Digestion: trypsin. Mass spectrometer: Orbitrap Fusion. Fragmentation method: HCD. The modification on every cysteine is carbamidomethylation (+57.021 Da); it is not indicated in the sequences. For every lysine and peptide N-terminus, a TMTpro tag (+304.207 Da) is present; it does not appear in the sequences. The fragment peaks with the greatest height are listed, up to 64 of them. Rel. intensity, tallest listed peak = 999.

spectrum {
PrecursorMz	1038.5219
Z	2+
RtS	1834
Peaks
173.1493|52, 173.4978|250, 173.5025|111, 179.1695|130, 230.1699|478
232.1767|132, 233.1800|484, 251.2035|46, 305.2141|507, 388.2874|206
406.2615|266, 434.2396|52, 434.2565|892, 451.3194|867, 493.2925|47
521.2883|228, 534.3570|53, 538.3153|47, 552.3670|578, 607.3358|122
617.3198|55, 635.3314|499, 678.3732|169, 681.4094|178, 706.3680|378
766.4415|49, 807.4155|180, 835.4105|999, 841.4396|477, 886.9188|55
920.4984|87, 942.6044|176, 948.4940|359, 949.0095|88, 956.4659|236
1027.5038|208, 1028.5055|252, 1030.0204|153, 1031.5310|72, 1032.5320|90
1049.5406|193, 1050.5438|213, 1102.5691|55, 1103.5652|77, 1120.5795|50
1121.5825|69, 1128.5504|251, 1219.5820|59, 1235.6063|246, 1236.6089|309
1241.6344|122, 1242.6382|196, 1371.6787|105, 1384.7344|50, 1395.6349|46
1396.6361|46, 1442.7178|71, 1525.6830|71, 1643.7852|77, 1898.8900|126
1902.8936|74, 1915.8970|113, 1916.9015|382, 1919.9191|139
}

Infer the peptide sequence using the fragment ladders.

The neutral mass of the precursor (m/z 1038.5219, 2+) is 2075.029 Da.

From the C-terminus, the y series, with water plus one proton (19.018) as its origin:
y1 451.3194: +432.3016 = K(+304.21)
y2 552.3670: +101.0476 = T
y3 681.4094: +129.0424 = E
y4 841.4396: +160.0302 = C(+57.02)
y5 956.4659: +115.0263 = D
y6 1027.5038: +71.0379 = A
y7 1128.5504: +101.0466 = T
y8 1241.6344: +113.0840 = L/I
Intact peptide (MH+) less the final y ion: 834.40 = a gap (residues unknown)

Stepping through the b ions from the N-terminus, beginning from a proton (1.007):
b1 434.2565: +433.2492 = E with the terminal +304.21
b2 521.2883: +87.0318 = S
b3 635.3314: +114.0431 = N
b4 706.3680: +71.0366 = A
b5 835.4105: +129.0425 = E
b6 948.4940: +113.0835 = L/I
b7 1049.5406: +101.0466 = T
b8 1120.5795: +71.0389 = A
b9 1235.6063: +115.0268 = D
b10 1395.6349: +160.0286 = C(+57.02)
(MH+ - H2O) less the final b ion: 662.39 = a gap (residues unknown)

Answer: the peptide is ESNAELTADCETK, with calculated mass 2075.034 Da. Telling L from I takes more than these masses.

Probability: 0.99
Ions assigned: 451.3194 y1, 552.3670 y2, 681.4094 y3, 841.4396 y4, 956.4659 y5, 1027.5038 y6, 1128.5504 y7, 1241.6344 y8, 434.2565 b1, 521.2883 b2, 635.3314 b3, 706.3680 b4, 835.4105 b5, 948.4940 b6, 1049.5406 b7, 1120.5795 b8, 1235.6063 b9, 1395.6349 b10, 534.3570 y2-H2O, 617.3198 b3-H2O, 1031.5310 b7-H2O, 1102.5691 b8-H2O, 406.2615 a1, 493.2925 a2, 607.3358 a3, 678.3732 a4, 807.4155 a5, 920.4984 a6, 305.2141 tag ion, 1028.5055 y6 M+1, 1032.5320 b7-H2O M+1, 1050.5438 b7 M+1, 1121.5825 b8 M+1, 1236.6089 b9 M+1, 1396.6361 b10 M+1